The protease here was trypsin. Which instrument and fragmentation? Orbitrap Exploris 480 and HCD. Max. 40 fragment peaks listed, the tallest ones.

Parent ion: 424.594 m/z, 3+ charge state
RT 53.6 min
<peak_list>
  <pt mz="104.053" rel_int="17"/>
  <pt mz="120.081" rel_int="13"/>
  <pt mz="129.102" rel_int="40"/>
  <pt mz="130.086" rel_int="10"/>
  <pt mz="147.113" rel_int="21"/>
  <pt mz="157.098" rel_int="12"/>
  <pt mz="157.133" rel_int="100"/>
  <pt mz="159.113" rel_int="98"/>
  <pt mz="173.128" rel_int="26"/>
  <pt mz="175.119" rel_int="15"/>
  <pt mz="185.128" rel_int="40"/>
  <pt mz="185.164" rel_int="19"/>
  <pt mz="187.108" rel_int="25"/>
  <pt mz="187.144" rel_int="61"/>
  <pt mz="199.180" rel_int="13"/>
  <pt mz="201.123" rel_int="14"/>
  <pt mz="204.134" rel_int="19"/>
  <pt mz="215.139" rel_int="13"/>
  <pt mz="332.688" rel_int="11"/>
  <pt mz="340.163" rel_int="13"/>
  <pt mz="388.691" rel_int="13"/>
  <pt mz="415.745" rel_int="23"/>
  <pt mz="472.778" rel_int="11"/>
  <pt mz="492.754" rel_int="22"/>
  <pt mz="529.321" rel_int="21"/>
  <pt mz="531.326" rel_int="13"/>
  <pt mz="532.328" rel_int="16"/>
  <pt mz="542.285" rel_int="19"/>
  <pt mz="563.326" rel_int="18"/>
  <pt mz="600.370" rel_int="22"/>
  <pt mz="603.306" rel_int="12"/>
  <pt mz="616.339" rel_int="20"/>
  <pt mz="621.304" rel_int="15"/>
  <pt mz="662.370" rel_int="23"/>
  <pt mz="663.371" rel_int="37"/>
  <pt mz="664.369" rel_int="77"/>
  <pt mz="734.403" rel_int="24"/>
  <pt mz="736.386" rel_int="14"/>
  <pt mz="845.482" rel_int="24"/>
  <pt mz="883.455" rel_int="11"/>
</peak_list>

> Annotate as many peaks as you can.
{"175.119": "y1", "616.339": "y5", "845.482": "y7", "472.778": "y8++", "529.321": "y9++", "215.139": "b2", "187.144": "a2"}

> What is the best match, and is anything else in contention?
TILVTKDVNLR
Conf.: very strong, 99%